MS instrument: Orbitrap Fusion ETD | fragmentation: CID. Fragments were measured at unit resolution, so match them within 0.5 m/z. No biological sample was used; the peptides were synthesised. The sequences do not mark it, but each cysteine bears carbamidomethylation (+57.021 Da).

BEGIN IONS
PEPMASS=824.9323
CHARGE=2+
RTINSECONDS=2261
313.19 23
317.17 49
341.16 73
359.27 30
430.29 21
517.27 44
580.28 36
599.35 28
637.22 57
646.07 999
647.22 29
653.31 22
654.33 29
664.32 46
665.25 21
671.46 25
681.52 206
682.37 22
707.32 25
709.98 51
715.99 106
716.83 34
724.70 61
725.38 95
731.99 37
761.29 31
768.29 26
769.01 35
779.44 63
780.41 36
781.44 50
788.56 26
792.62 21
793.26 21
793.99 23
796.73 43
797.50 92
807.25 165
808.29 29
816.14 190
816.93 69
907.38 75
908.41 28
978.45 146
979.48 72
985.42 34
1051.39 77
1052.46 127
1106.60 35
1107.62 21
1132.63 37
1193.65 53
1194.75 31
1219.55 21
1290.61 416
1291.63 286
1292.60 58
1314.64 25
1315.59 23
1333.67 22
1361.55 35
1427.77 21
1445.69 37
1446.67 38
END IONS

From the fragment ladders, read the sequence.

The precursor, m/z 824.9323 with charge state 2+, has neutral mass 1647.850 Da.

Take water plus a proton (19.018) as the start and read the y series from the C-terminus:
y ion 317.17: +298.15 = a stretch that the mass alone does not identify
y ion 430.29: +113.12 = L/I
y ion 517.27: +86.98 = S
y ion 664.32: +147.05 = F
y ion 779.44: +115.12 = D
y ion 907.38: +127.94 = K/Q
y ion 978.45: +71.07 = A
y ion 1106.60: +128.15 = K/Q
y ion 1193.65: +87.05 = S
y ion 1290.61: +96.96 = P
From the last y ion to the whole peptide (MH+): 358.25 = a stretch that the mass alone does not identify

Starting from a proton (1.007), the b series reads from the N-terminus:
b ion 359.27: +358.26 = a stretch that the mass alone does not identify
b ion 985.42: +626.15 = a stretch that the mass alone does not identify
b ion 1219.55: +234.13 = possibly A + Y, or F + S, or H + P, or M(+15.99) + S (order not shown)
b ion 1445.69: +226.14 = possibly E + P, or L/I + L/I (order not shown)
Difference between MH+ less water and the last b ion: 185.16 = possibly A + N, or G + K/Q (order not shown)

Between the cleavages of b 1445.69 and y 317.17, by the precursor mass: 113.00 = L/I

Partial sequence: <358.26>PS(K/Q)A(K/Q)DFSLL<185.16>. L stands for leucine or isoleucine, which have the same mass.

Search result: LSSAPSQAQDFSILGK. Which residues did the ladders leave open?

358.26 = LSSA (calculated 358.185)
185.16 = GK (calculated 185.116)
Peptide mass: 1647.847 Da (calculated).

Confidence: 99%
Peaks accounted for: y12^2+ 646.07 | y12 1290.61 | y12 iso1 1291.63 | y13^2+ 681.52 | precursor-18^2+ 816.14 | y9 978.45 | y14-18^2+ 715.99 | y8 907.38 | b4-18 341.16 | y9 iso1 979.48 | y7 779.44 | y11 1193.65 | y3 317.17 | y6 664.32 | y5 517.27 | b14 iso1 1446.67 | b14 1445.69 | y7 iso1 780.41 | y10 1106.60 | b10 985.42 | y7-18 761.29 | y11 iso1 1194.75 | b4 359.27 | b7-17 654.33 | y8 iso1 908.41 | y15^2+ 768.29 | b13-18 1314.64 | b7-18 653.31 | y10 iso1 1107.62 | y6 iso1 665.25 | y4 430.29 | b12 1219.55